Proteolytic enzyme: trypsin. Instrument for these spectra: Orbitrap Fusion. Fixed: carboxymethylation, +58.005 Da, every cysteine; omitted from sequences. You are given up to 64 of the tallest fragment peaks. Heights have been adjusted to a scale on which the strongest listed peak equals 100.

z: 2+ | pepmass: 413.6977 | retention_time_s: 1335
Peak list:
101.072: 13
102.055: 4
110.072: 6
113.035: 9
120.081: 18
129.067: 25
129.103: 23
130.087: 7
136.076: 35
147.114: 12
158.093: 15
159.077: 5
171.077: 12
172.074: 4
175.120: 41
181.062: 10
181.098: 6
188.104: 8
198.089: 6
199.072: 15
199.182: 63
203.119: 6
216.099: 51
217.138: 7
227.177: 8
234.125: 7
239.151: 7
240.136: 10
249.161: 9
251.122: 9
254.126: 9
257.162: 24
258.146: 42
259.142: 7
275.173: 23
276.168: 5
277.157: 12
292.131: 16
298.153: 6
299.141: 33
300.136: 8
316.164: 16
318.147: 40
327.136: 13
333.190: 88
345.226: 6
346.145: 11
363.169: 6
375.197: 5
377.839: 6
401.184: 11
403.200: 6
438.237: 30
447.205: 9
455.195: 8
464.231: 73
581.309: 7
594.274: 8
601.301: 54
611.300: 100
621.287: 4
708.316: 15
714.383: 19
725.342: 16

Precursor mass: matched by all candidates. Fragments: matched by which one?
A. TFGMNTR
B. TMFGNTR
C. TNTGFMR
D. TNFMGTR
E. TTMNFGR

Answer: D

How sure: near certain
Assignments:
y5 611.300
y3 333.190
y4 464.231
b2 216.099
y1 175.120
F immonium 120.081
y6 725.342
y3-NH3 316.164
b2-NH3 199.072
y6-NH3 708.316
y1-NH3 158.093
b3-NH3 346.145
y4-NH3 447.205
y5-NH3 594.274
a2 188.104
y2-NH3 259.142
b3 363.169
b2-H2O 198.089
y2 276.168
int GT 159.077